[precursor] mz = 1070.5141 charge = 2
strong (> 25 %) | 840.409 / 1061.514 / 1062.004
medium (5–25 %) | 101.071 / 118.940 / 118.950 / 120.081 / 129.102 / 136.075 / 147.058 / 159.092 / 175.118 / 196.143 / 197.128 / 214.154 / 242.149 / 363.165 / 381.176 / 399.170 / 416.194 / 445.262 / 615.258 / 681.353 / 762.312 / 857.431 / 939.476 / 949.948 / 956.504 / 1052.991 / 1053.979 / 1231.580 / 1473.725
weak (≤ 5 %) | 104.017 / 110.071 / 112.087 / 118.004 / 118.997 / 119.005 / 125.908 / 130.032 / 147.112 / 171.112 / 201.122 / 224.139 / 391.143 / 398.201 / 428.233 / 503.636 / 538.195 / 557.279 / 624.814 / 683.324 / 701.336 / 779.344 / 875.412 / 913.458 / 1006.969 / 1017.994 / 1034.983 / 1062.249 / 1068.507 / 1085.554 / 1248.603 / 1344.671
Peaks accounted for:
* 175.118 = y1 +R
* 445.262 = y3 +NR
* 857.431 = y6 +PWE
* 956.504 = y7 +V
* 1085.554 = y8 +E
* 1248.603 = y9 +Y
* 624.814 = y9++
* 681.353 = y10++ +I
* 949.948 = y14++
* 242.149 = b2 +QL
* 416.194 = b3 +C[+71.0371]
* 779.344 = b6 +SFE
* 428.233 = y3-NH3
* 557.279 = y4-NH3
* 840.409 = y6-NH3
* 939.476 = y7-NH3
* 1068.507 = y8-NH3
* 1231.580 = y9-NH3
* 1344.671 = y10-NH3
* 1473.725 = y11-NH3
* 224.139 = b2-H2O
* 399.170 = b3-NH3
* 762.312 = b6-NH3
* 875.412 = b7-NH3
* 101.071 = a1
* 214.154 = a2
* 1061.514 = prec-H2O++
* 1062.004 = prec-NH3++
* 197.128 = internal-VP
* 538.195 = internal-C[+71.0371]SFE
* 683.324 = internal-PWENR
* 112.087 = immonium R-NH3
* 120.081 = immonium F
* 136.075 = immonium Y
* 159.092 = immonium W
Suggested sequence: QLC[+71.0371]SFEIYEVPWENRR, fairly high, 90%
Modifications: propionamide on C3 | Precursor mass error: -3.3 ppm | Matched intensity: 74% | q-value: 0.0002 | Species: Homo sapiens | Order not shown by the fragments: Q1-L2, S4-E6, P11-E13, N14-R15

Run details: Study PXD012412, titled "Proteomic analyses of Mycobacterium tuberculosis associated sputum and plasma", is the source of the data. The study's record names Mycobacterium tuberculosis and Homo sapiens. Sample conditions: extract: FASP tryptic digest. The protein sample was treated with trypsin for digestion. The instrument in this experiment was Q Exactive; ions were fragmented by HCD.